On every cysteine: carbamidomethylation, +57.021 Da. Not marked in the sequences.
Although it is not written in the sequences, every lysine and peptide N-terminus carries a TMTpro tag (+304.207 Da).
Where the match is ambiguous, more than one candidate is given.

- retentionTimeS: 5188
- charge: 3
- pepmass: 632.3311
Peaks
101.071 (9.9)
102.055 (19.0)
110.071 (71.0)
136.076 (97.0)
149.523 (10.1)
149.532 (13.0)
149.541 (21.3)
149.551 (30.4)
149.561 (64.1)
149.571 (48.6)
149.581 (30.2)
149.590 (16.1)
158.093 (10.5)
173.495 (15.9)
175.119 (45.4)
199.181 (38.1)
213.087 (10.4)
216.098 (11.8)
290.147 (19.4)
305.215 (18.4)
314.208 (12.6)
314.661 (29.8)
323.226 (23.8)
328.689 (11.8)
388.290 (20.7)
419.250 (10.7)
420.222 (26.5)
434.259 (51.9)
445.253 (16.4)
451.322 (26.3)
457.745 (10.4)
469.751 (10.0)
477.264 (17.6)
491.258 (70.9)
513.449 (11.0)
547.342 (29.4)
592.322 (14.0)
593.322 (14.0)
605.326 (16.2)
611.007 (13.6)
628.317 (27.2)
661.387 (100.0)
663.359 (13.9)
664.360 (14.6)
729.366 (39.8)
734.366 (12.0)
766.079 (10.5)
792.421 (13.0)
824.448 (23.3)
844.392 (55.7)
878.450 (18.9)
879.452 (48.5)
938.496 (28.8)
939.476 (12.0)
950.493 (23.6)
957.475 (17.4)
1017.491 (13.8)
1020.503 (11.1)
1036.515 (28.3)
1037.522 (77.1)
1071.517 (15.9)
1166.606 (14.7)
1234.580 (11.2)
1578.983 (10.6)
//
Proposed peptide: ELNYNLDTHASTGR (confidence 0.90)
PTMs: only the fixed ones
Molecular formula: C74[13C]7H128N22[15N]2O28
Theoretical neutral mass: 1893.9505 Da
Bonds covered: 11 of 13
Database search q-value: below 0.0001
Protein match: Protein diaphanous homolog 3 (Diaph3, Q9Z207)
Measured neutral mass: 1893.971 Da
Order not fixed by the main ion series: S11-G13
Annotated peaks: 661.39 (b3); 136.08 (immonium Y); 110.07 (immonium H); 491.26 (y5); 844.39 (y8); 434.26 (b1); 175.12 (y1); 729.37 (y7); 314.66 (y6++); 547.34 (b2); 938.50 (b5); 628.32 (y6); 420.22 (y4); 824.45 (b4); 102.06 (immonium E); 305.22 (whole tag); 957.48 (y9); 1071.52 (y10); 1166.61 (b7); 939.48 (y9-H2O); 1234.58 (y11); 158.09 (y1-NH3)

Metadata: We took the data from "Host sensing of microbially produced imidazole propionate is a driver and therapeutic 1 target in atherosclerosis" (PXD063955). The sample under study is from Mus musculus. The study tests whether the microbial metabolite imidazole propionate (ImP) drives atherosclerosis through the imidazoline-1 receptor in myeloid cells. Mouse bone marrow-derived macrophages and embryonic fibroblasts were treated in vitro with or without ImP (10 µM), with or without the receptor antagonist AGN192403, for 3 h, then analysed by proteomics and phosphoproteomics. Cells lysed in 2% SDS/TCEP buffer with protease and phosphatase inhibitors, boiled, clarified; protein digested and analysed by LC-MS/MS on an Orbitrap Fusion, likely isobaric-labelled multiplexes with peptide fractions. The digesting enzyme was trypsin. Fragmentation by HCD; spectra measured on Orbitrap Fusion.